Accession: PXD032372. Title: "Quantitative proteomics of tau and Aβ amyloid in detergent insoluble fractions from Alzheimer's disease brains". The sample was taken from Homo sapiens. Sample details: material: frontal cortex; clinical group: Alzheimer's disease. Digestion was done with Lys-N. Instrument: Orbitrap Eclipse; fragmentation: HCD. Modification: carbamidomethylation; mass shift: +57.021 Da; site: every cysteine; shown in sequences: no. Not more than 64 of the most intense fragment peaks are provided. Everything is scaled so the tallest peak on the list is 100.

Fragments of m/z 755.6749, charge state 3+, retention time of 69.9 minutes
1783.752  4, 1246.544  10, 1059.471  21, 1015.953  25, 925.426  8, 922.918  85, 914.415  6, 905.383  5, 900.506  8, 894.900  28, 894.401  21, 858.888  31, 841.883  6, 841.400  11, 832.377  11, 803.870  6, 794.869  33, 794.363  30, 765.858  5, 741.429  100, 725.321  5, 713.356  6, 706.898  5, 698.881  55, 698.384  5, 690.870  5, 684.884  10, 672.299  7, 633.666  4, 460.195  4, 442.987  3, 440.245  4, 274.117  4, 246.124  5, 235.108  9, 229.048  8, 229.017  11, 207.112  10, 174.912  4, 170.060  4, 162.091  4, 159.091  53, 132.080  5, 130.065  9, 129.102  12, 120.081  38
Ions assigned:
922.92,y18^2
159.09,imm W
120.08,imm F
794.87,y15^2+i
858.89,y16^2
794.36,y15^2
894.90,y17^2+i
1015.95,y19^2
1059.47,y20^2
894.40,y17^2
1246.54,y12
207.11,a2
235.11,b2
914.42,y18-NH3^2
725.32,y7
765.86,y14^2
246.12,int(SW-CO)
460.20,b4-H2O
274.12,int(SW)
Rank 1: FSWGAEGQRPGFGYGGRASDY
Posterior probability: 0.90
Chemical formula: C102H137N29O31 | Calculated mass: 2264.0035 Da | Error: -0.3 ppm | Explained intensity: 57% | Bonds covered: 9 of 20 | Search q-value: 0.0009 | From protein: Myelin basic protein (MBP, P02686) | Protein's organism: Homo sapiens | Cleavage: one end was not made by the enzyme